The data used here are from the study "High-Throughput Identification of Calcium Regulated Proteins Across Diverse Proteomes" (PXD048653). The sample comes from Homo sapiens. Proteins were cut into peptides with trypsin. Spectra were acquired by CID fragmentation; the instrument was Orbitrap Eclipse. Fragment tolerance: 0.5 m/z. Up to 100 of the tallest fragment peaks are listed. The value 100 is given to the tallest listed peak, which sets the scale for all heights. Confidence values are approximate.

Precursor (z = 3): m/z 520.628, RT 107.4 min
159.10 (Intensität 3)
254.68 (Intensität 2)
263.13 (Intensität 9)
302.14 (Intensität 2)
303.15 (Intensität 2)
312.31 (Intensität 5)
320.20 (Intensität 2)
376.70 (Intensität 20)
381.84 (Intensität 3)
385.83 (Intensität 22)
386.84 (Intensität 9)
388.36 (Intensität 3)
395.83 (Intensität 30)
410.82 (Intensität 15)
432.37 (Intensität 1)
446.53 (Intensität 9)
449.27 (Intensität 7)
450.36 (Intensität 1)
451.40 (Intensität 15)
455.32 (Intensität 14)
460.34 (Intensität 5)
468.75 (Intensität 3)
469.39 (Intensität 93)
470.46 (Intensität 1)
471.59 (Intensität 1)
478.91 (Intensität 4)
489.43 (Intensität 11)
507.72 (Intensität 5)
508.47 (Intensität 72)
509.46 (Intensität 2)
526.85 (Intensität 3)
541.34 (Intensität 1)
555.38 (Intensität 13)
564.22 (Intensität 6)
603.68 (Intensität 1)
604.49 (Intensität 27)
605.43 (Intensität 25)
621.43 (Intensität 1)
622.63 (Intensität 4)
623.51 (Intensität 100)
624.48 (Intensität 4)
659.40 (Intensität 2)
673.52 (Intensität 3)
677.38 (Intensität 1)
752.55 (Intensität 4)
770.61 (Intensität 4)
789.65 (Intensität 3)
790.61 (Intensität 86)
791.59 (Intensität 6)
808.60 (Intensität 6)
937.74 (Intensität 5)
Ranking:
* (+304.21)-AIDWFDGK(+304.21): 99%
PTMs: a TMTpro tag on the N-terminus and a TMTpro tag on K8
Formula: C61[13C]14H112N12[15N]4O19
Intensity explained: 76%
Measured neutral mass: 1558.862 Da
Identified fragments: 451.40 (y1), 508.47 (y2), 623.51 (y3), 312.31 (y3^2), 770.61 (y4), 385.83 (y4^2), 478.91 (y5^2), 489.43 (b2), 604.49 (b3), 790.61 (b4), 395.83 (b4^2), 937.74 (b5), 469.39 (b5^2), 526.85 (b6^2), 555.38 (b7^2), 752.55 (y4-H2O), 460.34 (b5-H2O^2), 159.10 (Imm-W), 509.46 (y2+i), 624.48 (y3+i), 791.59 (b4+i)